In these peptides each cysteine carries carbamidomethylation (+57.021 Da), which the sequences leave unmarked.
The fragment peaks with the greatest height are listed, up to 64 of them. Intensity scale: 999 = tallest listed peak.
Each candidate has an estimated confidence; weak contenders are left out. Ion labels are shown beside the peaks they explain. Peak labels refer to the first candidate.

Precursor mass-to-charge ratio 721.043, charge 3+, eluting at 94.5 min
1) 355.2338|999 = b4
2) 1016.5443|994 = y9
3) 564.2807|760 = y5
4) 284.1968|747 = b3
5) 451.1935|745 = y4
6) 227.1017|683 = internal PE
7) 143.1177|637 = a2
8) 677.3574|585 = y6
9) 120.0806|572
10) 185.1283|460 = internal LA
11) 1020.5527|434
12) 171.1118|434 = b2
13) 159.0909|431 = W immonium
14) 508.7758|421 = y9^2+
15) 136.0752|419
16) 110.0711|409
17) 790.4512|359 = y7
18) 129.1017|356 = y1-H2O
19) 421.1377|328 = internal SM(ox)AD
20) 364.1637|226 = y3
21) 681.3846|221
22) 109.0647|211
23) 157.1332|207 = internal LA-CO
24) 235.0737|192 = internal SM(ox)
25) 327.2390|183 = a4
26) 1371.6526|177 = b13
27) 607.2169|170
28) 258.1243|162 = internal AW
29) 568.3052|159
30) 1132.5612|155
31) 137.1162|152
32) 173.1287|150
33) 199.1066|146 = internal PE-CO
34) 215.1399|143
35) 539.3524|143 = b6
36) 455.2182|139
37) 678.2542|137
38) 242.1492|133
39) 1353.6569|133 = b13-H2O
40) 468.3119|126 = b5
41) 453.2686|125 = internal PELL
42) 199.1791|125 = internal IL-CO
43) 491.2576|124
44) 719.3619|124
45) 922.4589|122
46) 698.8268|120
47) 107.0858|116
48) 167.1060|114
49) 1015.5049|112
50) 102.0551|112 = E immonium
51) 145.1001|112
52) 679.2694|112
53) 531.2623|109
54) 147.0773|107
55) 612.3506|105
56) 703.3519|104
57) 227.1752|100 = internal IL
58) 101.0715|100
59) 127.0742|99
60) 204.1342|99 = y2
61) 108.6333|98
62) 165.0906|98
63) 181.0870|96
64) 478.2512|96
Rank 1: GILAIAWSM(ox)ADPELLLSCGK (prob. 99%)
Modifications: oxidation on M9 | Elemental formula: C96H157N23O29S2 | Explained intensity: 66% | Backbone bonds with an ion: 12 of 19 | From protein: Protein transport protein Sec31A (SEC31A, O94979) | Location: 262-281 | Measured neutral mass: 2160.107 Da | Order taken from the database: G1-I2, W7-D11, P12-E13, G19-K20

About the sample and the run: Organism(s): Homo sapiens. The peptides result from digestion with trypsin. Frag. method: HCD.